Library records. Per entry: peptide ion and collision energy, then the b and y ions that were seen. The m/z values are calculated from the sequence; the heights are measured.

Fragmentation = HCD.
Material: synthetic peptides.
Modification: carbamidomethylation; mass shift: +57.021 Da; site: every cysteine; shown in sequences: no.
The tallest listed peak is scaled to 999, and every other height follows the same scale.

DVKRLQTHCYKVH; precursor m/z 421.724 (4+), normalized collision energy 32
156.077,999 (y1)
215.103,33 (b2)
250.153,12 (b4++)
255.145,138 (y2)
273.655,13 (y4++)
326.854,21 (b8+++)
353.671,172 (y5++)
380.198,14 (b9+++)
383.240,160 (y3)
447.900,108 (y10+++)
472.724,34 (y7++)
477.250,26 (b11+++)
489.778,194 (b8++)
490.598,906 (y11+++)
499.299,27 (b4)
510.273,13 (b12+++)
523.621,110 (y12+++)
546.303,111 (y4)
569.793,40 (b9++)
593.295,25 (y9++)
651.325,22 (b10++)
706.334,116 (y5)
735.393,13 (y11++)

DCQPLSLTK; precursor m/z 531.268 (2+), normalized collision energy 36
147.113,109 (y1)
248.160,231 (y2)
276.065,429 (b2)
329.710,30 (y6++)
361.245,127 (y3)
404.123,64 (b3)
448.277,339 (y4)
501.176,9 (b4)
561.361,114 (y5)
658.413,999 (y6)
786.472,49 (y7)

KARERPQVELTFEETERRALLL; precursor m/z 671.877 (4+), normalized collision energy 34
132.102,982 (y1)
200.139,141 (b2)
245.186,383 (y2)
321.196,323 (b5++)
356.240,95 (b3)
369.722,122 (b6++)
371.258,945 (y6++)
403.235,70 (b10+++)
433.751,79 (b7++)
483.286,63 (b8++)
485.283,116 (b4)
486.303,926 (y8++)
547.807,311 (b9++)
550.825,999 (y9++)
604.349,267 (b10++)
615.346,478 (y10++)
641.384,81 (b5)
654.873,577 (b11++)
688.880,200 (y11++)
700.699,113 (b17+++)
728.407,532 (b12++)
739.404,495 (y12++)
777.089,143 (y19+++)
792.928,860 (b13++)
795.946,430 (y13++)
857.450,446 (b14++)
860.467,551 (y14++)
910.002,283 (y15++)
972.495,236 (b16++)
1022.557,151 (y17++)

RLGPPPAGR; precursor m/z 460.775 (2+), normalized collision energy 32
175.119,999 (y1)
261.163,162 (b5++)
297.672,146 (y6++)
327.214,334 (b3)
424.267,235 (b4)
497.283,157 (y5)
594.336,196 (y6)
651.357,600 (y7)
689.409,291 (b7)
746.431,443 (b8)
764.441,592 (y8)

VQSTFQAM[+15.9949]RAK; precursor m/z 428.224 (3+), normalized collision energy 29
147.113,76 (y1)
228.134,187 (b2)
296.665,24 (y5++)
315.166,29 (b3)
360.695,60 (y6++)
416.214,25 (b4)
434.229,129 (y7++)
484.753,139 (y8++)
521.286,70 (y4)
528.269,999 (y9++)
592.298,468 (y10++)
720.382,68 (y6)
867.451,40 (y7)

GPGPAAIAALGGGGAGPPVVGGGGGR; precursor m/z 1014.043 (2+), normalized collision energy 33
155.081,209 (b2)
175.119,282 (y1)
212.103,157 (b3)
309.156,92 (b4)
346.183,89 (y4)
380.193,278 (b5)
403.205,122 (y5)
451.230,292 (b6)
460.226,322 (y6)
519.278,74 (y13++)
559.295,212 (y7)
564.314,244 (b7)
635.351,204 (b8)
706.388,196 (b9)
755.416,69 (y9)
819.472,160 (b10)
852.469,283 (y10)
909.490,303 (y11)
980.527,113 (y12)
1037.549,94 (y13)
1094.570,127 (y14)
1151.592,285 (y15)
1208.613,999 (y16)
1321.697,409 (y17)
1392.734,465 (y18)
1463.771,749 (y19)
1576.855,294 (y20)

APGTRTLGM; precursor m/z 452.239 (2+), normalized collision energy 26
150.058,53 (y1)
169.097,66 (b2)
207.080,53 (y2)
226.119,9 (b3)
327.166,6 (b4)
349.203,19 (b7++)
368.195,8 (y7++)
377.714,17 (b8++)
416.721,999 (y8++)
483.267,8 (b5)
577.313,16 (y5)
584.315,6 (b6)
678.360,29 (y6)
697.399,64 (b7)
735.382,357 (y7)
754.421,44 (b8)
832.435,75 (y8)

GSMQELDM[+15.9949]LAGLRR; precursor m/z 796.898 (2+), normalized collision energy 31
175.119,710 (y1)
276.101,67 (b3)
331.220,42 (y2)
404.160,140 (b4)
416.745,999 (y7++)
474.258,50 (y8++)
501.326,90 (y4)
530.800,195 (y9++)
533.202,209 (b5)
572.363,105 (y5)
595.322,38 (y10++)
646.286,135 (b6)
659.351,51 (y11++)
685.447,72 (y6)
724.871,77 (y12++)
761.313,407 (b7)
832.482,421 (y7)
908.349,24 (b8)
947.509,41 (y8)
1021.433,25 (b9)
1060.593,22 (y9)
1189.636,21 (y10)
1418.677,99 (b13)

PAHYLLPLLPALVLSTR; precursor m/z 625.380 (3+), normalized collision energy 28
169.097,123 (b2)
175.119,18 (y1)
276.167,23 (y2)
306.156,14 (b3)
348.197,17 (b6++)
363.199,115 (y3)
396.724,326 (b7++)
428.766,999 (y8++)
453.266,231 (b8++)
469.219,23 (b4)
476.283,195 (y4)
485.308,77 (y9++)
509.808,117 (b9++)
558.334,38 (b10++)
575.351,212 (y5)
582.303,77 (b5)
590.377,20 (y11++)
593.853,91 (b11++)
650.395,46 (b12++)
688.435,196 (y6)
695.388,318 (b6)
759.472,126 (y7)
792.440,48 (b7)
856.525,918 (y8)
905.524,445 (b8)
969.609,35 (y9)
1018.608,371 (b9)
1186.698,14 (b11)